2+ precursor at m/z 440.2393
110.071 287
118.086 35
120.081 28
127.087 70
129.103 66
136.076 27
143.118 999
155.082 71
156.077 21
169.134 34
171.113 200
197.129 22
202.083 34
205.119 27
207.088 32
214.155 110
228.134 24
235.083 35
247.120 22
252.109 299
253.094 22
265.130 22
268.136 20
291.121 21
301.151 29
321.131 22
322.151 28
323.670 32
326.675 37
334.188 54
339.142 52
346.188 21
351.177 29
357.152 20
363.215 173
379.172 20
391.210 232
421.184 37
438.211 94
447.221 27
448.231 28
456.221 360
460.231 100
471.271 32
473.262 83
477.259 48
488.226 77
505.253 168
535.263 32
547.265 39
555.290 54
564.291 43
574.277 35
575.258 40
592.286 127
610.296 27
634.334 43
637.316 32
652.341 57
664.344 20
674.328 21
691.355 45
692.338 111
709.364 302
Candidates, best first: {"AVGPVHNSV": "99%"}
Calculated mass: 878.4610 Da
Explained intensity: 69%
Cleavages seen: 6 of 8
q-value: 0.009
Observed mass: 878.464 Da
Ions assigned:
110.071 immonium H
118.086 y1
127.087 int. GP-CO
143.118 a2
155.082 int. GP
169.134 int. PV-CO
171.113 b2
197.129 int. PV
202.083 int. NS
205.119 y2
228.134 b3
252.109 int. HN
301.151 y3-H2O
321.131 int. HNS-H2O
326.675 y6++
334.188 int. PVH
339.142 int. HNS
351.177 int. VHN
391.210 int. GPVH
438.211 y4-H2O
448.231 int. PVHN
456.221 y4
535.263 int. PVHNS
555.290 y5
634.334 y6-H2O
652.341 y6
691.355 y7-H2O
692.338 y7-NH3
709.364 y7

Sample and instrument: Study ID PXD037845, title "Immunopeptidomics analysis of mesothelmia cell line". Sampled organism(s): Homo sapiens. These are peptides measured without any protease digest. The instrument used was Orbitrap Fusion.